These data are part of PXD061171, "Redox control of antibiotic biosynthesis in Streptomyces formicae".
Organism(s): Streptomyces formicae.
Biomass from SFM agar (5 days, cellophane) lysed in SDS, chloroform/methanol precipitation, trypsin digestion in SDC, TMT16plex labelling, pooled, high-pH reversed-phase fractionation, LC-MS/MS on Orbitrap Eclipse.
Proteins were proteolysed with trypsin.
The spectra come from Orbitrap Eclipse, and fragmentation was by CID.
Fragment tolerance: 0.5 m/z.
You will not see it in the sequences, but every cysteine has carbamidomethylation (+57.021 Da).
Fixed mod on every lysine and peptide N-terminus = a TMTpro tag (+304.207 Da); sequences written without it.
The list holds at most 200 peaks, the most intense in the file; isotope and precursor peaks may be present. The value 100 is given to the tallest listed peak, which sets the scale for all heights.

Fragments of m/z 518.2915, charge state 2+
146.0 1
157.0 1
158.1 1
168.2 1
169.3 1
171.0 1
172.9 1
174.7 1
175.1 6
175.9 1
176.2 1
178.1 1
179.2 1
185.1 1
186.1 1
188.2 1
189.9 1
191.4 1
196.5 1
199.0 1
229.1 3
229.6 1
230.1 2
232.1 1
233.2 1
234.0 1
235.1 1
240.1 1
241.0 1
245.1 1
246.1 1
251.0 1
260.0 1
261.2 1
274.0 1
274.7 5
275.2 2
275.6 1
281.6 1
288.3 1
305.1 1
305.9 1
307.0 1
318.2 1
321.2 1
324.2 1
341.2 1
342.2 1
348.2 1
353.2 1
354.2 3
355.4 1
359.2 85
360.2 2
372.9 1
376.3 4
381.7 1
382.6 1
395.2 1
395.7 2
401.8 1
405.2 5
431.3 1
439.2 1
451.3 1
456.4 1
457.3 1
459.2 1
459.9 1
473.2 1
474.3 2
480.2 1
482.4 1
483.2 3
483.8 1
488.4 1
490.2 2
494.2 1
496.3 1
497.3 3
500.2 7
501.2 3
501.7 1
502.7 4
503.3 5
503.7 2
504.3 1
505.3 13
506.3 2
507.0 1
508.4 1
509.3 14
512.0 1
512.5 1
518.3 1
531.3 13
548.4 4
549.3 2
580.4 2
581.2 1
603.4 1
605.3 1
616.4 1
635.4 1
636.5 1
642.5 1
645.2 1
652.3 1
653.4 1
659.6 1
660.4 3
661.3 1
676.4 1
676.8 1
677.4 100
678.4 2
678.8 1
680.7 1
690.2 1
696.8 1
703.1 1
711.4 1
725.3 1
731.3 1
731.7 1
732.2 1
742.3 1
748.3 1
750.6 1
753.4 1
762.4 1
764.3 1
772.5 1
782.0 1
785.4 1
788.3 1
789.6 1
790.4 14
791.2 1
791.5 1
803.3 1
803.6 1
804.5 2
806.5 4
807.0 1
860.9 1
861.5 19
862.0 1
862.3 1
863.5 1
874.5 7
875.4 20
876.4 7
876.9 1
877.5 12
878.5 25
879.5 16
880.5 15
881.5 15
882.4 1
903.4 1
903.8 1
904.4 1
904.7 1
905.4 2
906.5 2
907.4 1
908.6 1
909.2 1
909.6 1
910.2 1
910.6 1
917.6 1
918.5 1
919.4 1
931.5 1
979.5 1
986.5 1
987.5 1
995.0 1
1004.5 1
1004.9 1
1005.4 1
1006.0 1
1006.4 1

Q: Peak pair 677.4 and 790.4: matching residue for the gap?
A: Measured gap 113.0 versus residue mass 113.1: a match to leucine or isoleucine (L/I).

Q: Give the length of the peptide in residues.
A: It contains 7 residues.

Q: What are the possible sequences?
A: AEGDIAR
Conf.: 99%

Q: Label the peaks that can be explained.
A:
175.1  y1
229.1  y2-NH3
359.2  y3
360.2  y3 M+1
376.3  b1
505.3  b2
506.3  b2 M+1
509.3  parent-H2O²⁺
531.3  y5
660.4  y6
661.3  y6 M+1
677.4  b4
678.4  b4 M+1
790.4  b5
791.2  b5 M+1
861.5  b6

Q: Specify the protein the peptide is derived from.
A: Valine--tRNA ligase (valS, A0A291Q8K4), residues 857 to 863.

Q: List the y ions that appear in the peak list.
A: y1, y3, y5 and y6.